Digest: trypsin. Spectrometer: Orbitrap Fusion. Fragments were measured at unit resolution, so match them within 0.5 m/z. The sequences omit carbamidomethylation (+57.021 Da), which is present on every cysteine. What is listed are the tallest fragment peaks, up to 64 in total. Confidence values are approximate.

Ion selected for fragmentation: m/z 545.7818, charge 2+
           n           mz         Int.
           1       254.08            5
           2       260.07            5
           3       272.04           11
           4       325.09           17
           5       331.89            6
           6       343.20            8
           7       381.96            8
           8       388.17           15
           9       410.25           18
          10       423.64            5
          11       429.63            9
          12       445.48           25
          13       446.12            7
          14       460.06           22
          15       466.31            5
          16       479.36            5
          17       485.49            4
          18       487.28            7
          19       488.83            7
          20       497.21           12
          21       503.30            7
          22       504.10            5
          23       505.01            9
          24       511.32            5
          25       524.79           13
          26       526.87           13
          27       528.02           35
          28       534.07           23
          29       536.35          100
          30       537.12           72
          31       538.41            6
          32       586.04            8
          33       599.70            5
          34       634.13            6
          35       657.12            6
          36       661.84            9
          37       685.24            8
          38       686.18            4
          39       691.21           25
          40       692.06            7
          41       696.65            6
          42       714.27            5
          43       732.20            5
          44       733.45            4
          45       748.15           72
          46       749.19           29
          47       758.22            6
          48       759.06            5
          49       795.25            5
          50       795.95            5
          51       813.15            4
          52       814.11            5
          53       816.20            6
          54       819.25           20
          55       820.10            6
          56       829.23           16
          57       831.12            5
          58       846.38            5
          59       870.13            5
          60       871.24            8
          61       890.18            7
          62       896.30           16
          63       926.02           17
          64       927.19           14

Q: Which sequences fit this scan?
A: EAAAGGM(ox)VQLK
P(correct): 0.99
Alternatives: none

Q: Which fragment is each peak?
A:
254.08,b3-H2O+
260.07,y2+
272.04,b3+
325.09,b4-H2O+
343.20,b4+
381.96,b5-H2O+
388.17,y3+
410.25,y8++
487.28,y4+
536.35,precursor-H2O++
586.04,b7-H2O+
634.13,y5+
685.24,b8-H2O+
686.18,b8-H2O+ isotope
691.21,y6+
692.06,y6+ isotope
748.15,y7+
749.19,y7+ isotope
813.15,b9-H2O+
814.11,b9-NH3+
819.25,y8+
820.10,y8+ isotope
831.12,b9+

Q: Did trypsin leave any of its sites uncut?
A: No.